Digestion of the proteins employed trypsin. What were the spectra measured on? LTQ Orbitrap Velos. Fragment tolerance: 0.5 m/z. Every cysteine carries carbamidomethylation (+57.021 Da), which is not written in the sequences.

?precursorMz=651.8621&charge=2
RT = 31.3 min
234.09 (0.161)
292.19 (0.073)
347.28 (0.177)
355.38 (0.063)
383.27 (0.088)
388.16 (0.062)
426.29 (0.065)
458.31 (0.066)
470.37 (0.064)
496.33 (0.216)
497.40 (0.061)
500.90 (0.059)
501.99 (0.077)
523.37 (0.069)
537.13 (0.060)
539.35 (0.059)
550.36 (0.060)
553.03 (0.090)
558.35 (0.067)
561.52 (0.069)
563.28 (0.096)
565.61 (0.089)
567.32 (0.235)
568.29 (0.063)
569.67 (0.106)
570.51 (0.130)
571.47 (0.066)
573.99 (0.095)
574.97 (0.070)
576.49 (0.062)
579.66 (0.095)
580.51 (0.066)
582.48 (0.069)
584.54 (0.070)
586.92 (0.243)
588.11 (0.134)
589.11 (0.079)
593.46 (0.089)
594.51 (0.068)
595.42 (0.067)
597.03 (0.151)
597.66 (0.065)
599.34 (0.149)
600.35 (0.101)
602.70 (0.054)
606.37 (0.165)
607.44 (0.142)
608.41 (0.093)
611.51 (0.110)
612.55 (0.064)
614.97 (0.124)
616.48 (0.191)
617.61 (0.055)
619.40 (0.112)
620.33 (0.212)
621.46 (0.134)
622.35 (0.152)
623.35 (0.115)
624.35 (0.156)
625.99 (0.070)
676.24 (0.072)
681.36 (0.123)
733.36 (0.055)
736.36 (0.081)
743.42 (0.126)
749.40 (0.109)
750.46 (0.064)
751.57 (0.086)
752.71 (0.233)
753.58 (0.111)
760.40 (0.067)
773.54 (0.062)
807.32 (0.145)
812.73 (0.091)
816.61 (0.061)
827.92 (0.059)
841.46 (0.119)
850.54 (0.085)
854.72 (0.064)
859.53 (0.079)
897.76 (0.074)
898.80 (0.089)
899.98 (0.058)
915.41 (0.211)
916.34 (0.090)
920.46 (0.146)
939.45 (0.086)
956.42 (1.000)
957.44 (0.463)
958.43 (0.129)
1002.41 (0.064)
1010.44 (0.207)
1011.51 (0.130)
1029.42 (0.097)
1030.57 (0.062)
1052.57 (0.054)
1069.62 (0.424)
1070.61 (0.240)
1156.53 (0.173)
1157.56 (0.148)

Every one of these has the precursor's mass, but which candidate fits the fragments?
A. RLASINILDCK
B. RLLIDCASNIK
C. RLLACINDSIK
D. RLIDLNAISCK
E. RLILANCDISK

RLILANCDISK, candidate E. Counting the matched b and y ions gives 2 for A, 7 for B, 8 for C, 5 for D and 15 for E.

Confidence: very high
Fragment assignments:
m/z 234.09: y2
m/z 347.28: y3
m/z 355.38: a3
m/z 383.27: b3
m/z 496.33: b4
m/z 497.40: b4 iso1
m/z 539.35: a5
m/z 550.36: b5-NH3
m/z 567.32: b5
m/z 568.29: b5 iso1
m/z 573.99: y10++
m/z 622.35: y5
m/z 681.36: b6
m/z 736.36: y6
m/z 807.32: y7
m/z 841.46: b7
m/z 920.46: y8
m/z 939.45: b8-NH3
m/z 956.42: b8
m/z 957.44: b8 iso1
m/z 1052.57: b9-NH3
m/z 1069.62: b9
m/z 1070.61: b9 iso1
m/z 1156.53: b10
m/z 1157.56: b10 iso1